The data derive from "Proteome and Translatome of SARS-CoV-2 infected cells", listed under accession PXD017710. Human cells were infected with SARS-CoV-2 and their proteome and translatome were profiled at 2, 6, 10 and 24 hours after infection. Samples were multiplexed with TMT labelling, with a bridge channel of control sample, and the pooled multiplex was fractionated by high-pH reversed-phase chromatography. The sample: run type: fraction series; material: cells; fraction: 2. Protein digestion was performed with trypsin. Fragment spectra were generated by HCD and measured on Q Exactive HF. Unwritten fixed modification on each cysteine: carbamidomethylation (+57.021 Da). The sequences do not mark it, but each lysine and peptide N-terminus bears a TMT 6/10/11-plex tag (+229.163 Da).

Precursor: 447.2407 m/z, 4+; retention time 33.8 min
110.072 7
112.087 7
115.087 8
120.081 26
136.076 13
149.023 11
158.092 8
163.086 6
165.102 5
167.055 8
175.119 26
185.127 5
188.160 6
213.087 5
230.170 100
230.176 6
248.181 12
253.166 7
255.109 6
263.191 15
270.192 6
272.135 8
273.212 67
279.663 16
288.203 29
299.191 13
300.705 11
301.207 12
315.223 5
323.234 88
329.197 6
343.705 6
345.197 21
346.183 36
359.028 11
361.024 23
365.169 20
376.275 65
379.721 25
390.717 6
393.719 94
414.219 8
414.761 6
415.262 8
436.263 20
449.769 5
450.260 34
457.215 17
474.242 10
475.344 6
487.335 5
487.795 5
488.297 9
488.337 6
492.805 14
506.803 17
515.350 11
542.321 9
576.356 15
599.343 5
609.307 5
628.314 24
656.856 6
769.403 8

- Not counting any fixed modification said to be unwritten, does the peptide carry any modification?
  Yep: deamidation on N1.

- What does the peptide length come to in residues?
  14 amino acid residues.

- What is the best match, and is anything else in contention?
  1) N(+0.98)GRVEIIANDQGNR: secure, 99%

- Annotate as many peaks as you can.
  112.09: imm R-NH3, 158.09: y1-NH3, 175.12: y1, 230.17: cleaved tag, 272.14: y2-NH3, 279.66: b3(2+), 329.20: b4(2+), 345.20: b1, 346.18: y3, 393.72: b5(2+), 450.26: b6(2+), 457.22: y4-NH3, 474.24: y4, 506.80: b7(2+), 542.32: b8(2+), 599.34: b9(2+), 656.86: b10(2+), 769.40: b5-NH3

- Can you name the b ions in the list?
  b1, b3, b4, b5, b6, b7, b8, b9 and b10.

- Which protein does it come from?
  Endoplasmic reticulum chaperone BiP (HSPA5, P11021), residues 47 to 60.